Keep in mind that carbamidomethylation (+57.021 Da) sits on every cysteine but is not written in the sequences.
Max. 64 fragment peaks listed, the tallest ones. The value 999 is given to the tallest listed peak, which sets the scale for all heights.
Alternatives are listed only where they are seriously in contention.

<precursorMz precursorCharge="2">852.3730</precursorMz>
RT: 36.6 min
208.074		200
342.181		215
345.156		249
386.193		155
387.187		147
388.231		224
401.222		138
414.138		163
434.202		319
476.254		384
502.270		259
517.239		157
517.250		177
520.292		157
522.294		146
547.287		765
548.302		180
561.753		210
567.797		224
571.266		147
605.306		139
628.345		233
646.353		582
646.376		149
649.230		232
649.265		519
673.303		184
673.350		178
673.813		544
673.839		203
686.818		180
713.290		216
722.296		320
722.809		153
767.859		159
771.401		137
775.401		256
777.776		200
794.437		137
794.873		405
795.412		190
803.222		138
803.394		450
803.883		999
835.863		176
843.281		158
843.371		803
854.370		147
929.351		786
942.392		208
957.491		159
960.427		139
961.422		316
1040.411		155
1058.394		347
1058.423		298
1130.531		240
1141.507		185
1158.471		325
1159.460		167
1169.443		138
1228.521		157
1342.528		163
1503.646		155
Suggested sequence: LFTNAVES[Phospho]LDEEEK
Chance of being right: 0.99
Elemental formula: C70H111N16O31P
Theoretical neutral mass: 1702.7339 Da
Share of listed intensity explained: 43%
Backbone bonds with an ion: 8 of 13
Protein: Mis18-binding protein 1 (MIS18BP1, Q6P0N0)
Species: Homo sapiens
Neutral mass: 1702.731 Da
Ion assignments: 387.19 [y3-H2O] | 434.20 [int. FTNA] | 476.25 [b4] | 547.29 [b5] | 628.35 [b6-H2O] | 646.35 [b6] | 649.27 [y5] | 673.30 [y12-H3PO4++] | 713.29 [y12-H2O++] | 722.30 [y12++] | 775.40 [b7] | 803.39 [precursor-H3PO4++] | 843.37 [precursor-H2O++] | 929.35 [y7] | 942.39 [b8] | 957.49 [b9-H3PO4] | 960.43 [y8-H3PO4] | 1058.39 [y8] | 1130.53 [y10-H3PO4] | 1342.53 [y11]

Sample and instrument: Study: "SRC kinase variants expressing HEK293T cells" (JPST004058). Derived from Homo sapiens. Recorded for this sample: strain: HEK293T; material: cell lysate; extract: TiO2 phosphopeptide enrichment. The protease used was trypsin.